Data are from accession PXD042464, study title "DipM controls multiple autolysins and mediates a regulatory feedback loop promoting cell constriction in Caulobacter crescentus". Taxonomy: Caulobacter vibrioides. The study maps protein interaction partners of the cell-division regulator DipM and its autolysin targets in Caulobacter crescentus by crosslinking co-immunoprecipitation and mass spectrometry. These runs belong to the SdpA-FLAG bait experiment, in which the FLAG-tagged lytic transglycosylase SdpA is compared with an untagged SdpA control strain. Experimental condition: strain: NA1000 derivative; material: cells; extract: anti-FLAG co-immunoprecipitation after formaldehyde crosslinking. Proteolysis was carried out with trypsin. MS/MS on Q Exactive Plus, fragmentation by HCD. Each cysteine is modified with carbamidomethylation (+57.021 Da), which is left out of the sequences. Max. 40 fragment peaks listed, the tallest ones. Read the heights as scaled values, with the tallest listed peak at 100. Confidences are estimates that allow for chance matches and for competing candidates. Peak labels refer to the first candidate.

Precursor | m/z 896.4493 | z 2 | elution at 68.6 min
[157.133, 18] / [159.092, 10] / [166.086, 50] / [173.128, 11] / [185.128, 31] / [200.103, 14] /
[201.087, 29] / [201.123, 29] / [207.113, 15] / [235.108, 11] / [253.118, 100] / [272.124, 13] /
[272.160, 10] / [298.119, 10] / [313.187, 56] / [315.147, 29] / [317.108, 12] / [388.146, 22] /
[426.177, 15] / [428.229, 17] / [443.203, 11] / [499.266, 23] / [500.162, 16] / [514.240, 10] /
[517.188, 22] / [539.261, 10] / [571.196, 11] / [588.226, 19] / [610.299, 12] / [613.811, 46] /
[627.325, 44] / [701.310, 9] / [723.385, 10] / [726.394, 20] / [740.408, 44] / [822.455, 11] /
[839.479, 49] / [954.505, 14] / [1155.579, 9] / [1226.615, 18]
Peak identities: y1 = 166.09, y2 = 253.12, b2 = 185.13, b3 = 313.19, b4 = 499.27, b5 = 627.33, b6 = 740.41, b7 = 839.48, b8 = 954.51, b10 = 1155.58, b11 = 1226.62, y2-H2O = 235.11, b5-NH3 = 610.30, b6-NH3 = 723.39, b7-NH3 = 822.46, a2 = 157.13, internal-LS-CO = 173.13, internal-AQ = 200.10, internal-AE = 201.09, internal-LS = 201.12, internal-AEA = 272.12, internal-ALS = 272.16, internal-QW = 315.15, internal-DSN = 317.11, internal-DSNA = 388.15, internal-WQL = 428.23, internal-QWQ = 443.20, internal-AQWQ = 514.24, imm W = 159.09
Peptide: IAQWQLVDSNAEALSF [99%]
Error: +0.1 ppm
Intensity explained: 79%
Cleavages seen: 11 of 15
Protein: Soluble lytic murein transglycosylase SdpA (sdpA, A0A0H3C7P1)
Position in protein: 89-104
Taxon: Caulobacter vibrioides
Neutral mass: 1790.884 Da
Termini: one end was not made by the enzyme